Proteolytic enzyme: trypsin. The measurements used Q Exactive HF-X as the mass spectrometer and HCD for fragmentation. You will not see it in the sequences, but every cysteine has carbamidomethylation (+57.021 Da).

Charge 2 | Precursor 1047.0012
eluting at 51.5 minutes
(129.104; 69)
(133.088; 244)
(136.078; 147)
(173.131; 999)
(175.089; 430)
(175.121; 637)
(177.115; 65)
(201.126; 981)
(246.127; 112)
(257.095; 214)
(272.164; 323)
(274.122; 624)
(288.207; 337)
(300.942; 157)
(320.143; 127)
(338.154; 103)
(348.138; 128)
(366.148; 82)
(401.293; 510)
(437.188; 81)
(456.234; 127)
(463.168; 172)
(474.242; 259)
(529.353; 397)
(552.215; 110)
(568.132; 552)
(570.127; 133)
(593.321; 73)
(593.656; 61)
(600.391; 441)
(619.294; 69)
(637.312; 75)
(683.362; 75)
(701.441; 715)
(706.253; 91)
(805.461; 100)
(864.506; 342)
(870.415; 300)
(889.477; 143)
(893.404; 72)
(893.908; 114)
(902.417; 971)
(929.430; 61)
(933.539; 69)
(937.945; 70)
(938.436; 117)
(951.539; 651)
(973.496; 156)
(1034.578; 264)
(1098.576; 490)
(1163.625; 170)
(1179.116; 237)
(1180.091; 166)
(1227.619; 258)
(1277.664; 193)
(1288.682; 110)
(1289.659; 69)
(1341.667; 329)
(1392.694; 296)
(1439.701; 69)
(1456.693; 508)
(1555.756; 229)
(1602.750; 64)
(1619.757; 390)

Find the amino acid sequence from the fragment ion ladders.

With a charge of 2+, the precursor at m/z 1047.0012 amounts to 2091.988 Da as a neutral molecule.

For the y series, read from the C-terminus and start from water plus a proton (19.018):
y1 175.121: +156.103 = R
y2 288.207: +113.086 = L/I
y3 401.293: +113.086 = L/I
y4 529.353: +128.060 = Q
y5 600.391: +71.038 = A
y6 701.441: +101.050 = T
y7 864.506: +163.065 = Y
y8 951.539: +87.033 = S
y9 1098.576: +147.037 = M(+15.99)
y10 1227.619: +129.043 = E
y11 1341.667: +114.048 = N
y12 1456.693: +115.026 = D
y13 1619.757: +163.064 = Y
From the final y ion to the full peptide (MH+): 473.24 = an unread stretch

b ions read from the N-terminal end; the starting point is a proton (1.007):
b2 201.126: +200.119 = tentatively L/I + S, or T + V, order unknown
b3 272.164: +71.038 = A
b(n) 474.242: +202.078 = tentatively A + M, or D + S, or T + T, order unknown
b(n) 637.312: +163.070 = Y

That gives <200.119>A<202.078>YDNEM[Oxidation]SYTAQLLR; these steps do not settle the rest. Each L may be isoleucine.

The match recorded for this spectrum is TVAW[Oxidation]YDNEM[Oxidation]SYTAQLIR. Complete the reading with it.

Gap 200.119 -> TV (200.116)
Gap 202.078 -> W[Oxidation] (202.074)
The peptide's calculated mass is 2091.957 Da.

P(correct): 90%
Annotation: y1 at 175.121; y2 at 288.207; y3 at 401.293; y4 at 529.353; y5 at 600.391; y6 at 701.441; y7 at 864.506; y8 at 951.539; y9 at 1098.576; y10 at 1227.619; y11 at 1341.667; y12 at 1456.693; y13 at 1619.757; b2 at 201.126; b3 at 272.164; b4 at 474.242; b5 at 637.312; y9-64 at 1034.578; y10-64 at 1163.625; y11-64 at 1277.664; y12-64 at 1392.694; y13-64 at 1555.756; y14-18^2 at 902.417; y15-17^2 at 938.436; b4-18 at 456.234; b5-18 at 619.294; a2 at 173.131; AW[Oxidation]-28 internal at 246.127; AW[Oxidation] internal at 274.122; W[Oxidation]Y-28 internal at 338.154; W[Oxidation]Y internal at 366.148; AW[Oxidation]Y internal at 437.188; AW[Oxidation]YD internal at 552.215; immonium Y at 136.078